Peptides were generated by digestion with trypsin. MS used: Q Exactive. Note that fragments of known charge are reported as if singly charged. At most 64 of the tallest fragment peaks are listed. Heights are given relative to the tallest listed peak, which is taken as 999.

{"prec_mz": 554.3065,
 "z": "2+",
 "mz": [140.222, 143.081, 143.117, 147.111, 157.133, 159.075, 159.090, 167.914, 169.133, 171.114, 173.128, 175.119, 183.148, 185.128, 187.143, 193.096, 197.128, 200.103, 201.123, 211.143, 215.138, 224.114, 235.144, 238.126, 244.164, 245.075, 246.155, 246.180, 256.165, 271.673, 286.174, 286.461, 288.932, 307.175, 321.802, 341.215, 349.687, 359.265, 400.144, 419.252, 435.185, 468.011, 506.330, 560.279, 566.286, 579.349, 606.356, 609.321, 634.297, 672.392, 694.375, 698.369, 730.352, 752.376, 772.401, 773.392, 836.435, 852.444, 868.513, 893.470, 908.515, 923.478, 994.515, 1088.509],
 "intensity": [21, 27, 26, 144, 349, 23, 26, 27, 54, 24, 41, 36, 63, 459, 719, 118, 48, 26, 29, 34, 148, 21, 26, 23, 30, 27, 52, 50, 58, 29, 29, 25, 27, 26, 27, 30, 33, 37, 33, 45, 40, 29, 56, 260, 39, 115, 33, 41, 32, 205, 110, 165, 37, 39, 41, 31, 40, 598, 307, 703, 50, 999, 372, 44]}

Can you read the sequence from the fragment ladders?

The precursor's neutral mass is 1106.598 Da, given m/z 554.3065 and charge 2+.

y series, C-terminal residue first, counted from water plus a proton (19.018):
y1 147.111: +128.093 = K
y2 246.180: +99.069 = V
y3 359.265: +113.085 = L/I
y4 506.330: +147.065 = F
y? 852.444: +346.114 = a gap that this step does not resolve
y? 923.478: +71.034 = A
y? 994.515: +71.037 = A
Mass difference, last y ion to MH+: 113.09 = L/I

b-ion series, N-terminus onward, starting at 1.007 (a proton):
b2 185.128: +184.121 = possibly A + L/I (order not shown)
b3 256.165: +71.037 = A

Sequence with mass gaps: LAA(346.114 Da)FLVK. L stands for leucine or isoleucine, which have the same mass.

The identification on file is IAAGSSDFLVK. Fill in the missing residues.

- GSSD: calculated 346.112, observed 346.114
The peptide's calculated mass is 1106.597 Da.

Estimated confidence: confident
Assigned peaks: int(AA) 143.081 | y1 147.111 | a2 157.133 | b2 185.128 | int(AAG) 200.103 | y2 246.180 | b3 256.165 | y3 359.265 | y4 506.330 | y8 852.444 | y9 923.478 | y10 994.515